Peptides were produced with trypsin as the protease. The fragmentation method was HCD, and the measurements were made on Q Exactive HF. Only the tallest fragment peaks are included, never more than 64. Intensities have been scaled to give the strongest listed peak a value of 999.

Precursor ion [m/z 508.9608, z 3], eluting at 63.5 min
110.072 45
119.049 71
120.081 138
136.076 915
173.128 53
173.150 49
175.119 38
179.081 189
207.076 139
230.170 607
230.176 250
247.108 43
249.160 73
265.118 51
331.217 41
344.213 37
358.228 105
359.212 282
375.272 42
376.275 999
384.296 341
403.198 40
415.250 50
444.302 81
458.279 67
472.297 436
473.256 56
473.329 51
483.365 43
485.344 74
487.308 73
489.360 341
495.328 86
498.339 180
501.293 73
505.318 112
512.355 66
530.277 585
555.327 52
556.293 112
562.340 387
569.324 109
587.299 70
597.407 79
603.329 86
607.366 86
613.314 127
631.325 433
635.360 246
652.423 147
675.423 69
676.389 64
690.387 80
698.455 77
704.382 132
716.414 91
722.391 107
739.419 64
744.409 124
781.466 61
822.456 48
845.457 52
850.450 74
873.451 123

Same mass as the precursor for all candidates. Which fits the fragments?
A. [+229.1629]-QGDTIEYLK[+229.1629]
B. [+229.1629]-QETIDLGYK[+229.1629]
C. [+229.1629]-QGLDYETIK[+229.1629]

A fits best. Ion types: b and y; matched: 10 for A, 2 for B and 4 for C.

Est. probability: 0.99
Interpreted peaks: 376.28 = y1, 136.08 = immonium Y, 230.17 = tag ion, 530.28 = b3, 631.33 = b4, 489.36 = y2, 652.42 = y3, 613.31 = b4-H2O, 744.41 = b5, 873.45 = b6, 358.23 = b1, 716.41 = a5, 603.33 = a4, 781.47 = y4, 845.46 = a6, 415.25 = b2